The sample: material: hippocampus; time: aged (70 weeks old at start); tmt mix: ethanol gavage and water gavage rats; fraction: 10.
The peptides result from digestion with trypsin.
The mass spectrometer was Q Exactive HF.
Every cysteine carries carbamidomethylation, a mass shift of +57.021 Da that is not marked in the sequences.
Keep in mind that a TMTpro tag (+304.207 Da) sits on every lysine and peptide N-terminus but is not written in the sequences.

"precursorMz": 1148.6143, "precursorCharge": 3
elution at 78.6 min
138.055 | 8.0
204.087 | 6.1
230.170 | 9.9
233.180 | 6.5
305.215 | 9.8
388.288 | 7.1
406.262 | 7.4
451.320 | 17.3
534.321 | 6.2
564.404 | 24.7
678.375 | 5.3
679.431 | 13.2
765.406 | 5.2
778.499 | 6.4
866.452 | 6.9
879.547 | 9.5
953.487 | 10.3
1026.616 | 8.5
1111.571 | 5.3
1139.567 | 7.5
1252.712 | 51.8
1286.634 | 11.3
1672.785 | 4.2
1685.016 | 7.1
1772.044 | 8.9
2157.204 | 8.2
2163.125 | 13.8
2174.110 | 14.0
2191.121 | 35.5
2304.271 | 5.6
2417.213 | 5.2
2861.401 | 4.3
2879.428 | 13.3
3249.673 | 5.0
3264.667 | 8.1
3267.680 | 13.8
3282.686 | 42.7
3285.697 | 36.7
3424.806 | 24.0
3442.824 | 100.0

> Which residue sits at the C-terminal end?
K (lysine).

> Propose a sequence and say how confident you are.
TQGSSTSWFGSNQSKPEFTVDLK, probability 99%

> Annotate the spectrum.
y8 = 1252.71; y2 = 564.40; y1 = 451.32; b15-H2O = 2174.11; y3 = 679.43; b9 = 1286.63; b7 = 953.49; cleaved tag = 305.22; y5 = 879.55; y10 = 1772.04; y6 = 1026.62; b8 = 1139.57; b1 = 406.26; y9 = 1685.02; b6 = 866.45; y4 = 778.50; b2 = 534.32; b4 = 678.38; a8 = 1111.57; b5 = 765.41; b13 = 1672.79

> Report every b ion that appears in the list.
b1, b2, b4, b5, b6, b7, b8, b9 and b13.

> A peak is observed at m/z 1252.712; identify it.
m/z 1252.712 corresponds to y8, i.e. the last 8 residues (PEFTVDLK), charge 1+.

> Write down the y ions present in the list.
y1, y2, y3, y4, y5, y6, y8, y9 and y10.